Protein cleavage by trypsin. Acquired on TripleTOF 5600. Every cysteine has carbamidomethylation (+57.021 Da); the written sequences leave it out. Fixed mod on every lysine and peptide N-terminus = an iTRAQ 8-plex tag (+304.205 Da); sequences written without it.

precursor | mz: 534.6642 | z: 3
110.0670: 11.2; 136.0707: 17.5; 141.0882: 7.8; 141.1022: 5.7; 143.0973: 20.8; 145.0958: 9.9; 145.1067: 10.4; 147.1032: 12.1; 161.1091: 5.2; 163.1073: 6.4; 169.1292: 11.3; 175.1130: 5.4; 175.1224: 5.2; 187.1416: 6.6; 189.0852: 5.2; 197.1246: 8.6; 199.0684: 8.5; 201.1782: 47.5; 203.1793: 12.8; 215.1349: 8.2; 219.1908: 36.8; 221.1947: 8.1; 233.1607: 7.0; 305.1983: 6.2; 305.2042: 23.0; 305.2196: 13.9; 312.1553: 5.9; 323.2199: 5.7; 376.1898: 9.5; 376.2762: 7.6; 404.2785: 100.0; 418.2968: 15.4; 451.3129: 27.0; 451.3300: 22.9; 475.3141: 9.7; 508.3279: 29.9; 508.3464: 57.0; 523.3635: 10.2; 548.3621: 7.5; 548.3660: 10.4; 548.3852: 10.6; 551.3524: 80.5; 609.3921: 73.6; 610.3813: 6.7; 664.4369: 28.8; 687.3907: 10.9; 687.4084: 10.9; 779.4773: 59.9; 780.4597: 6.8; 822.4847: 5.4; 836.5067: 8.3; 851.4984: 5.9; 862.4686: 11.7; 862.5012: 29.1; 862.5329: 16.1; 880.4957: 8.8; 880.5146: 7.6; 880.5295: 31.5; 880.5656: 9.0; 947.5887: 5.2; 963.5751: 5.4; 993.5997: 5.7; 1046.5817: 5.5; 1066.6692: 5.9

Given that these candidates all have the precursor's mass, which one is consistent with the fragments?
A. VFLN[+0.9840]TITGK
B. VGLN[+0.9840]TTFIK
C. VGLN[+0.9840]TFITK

VFLN[+0.9840]TITGK, choice A.

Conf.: 99%
Fragment annotation:
404.2785: b1+
551.3524: b2+
609.3921: y3+
508.3464: y2+
862.5012: b5-H2O+
664.4369: b3+
523.3635: a2+
376.1898: internal-FLN[+0.9840]
880.5146: b5+
305.1983: y3++
993.5997: b6+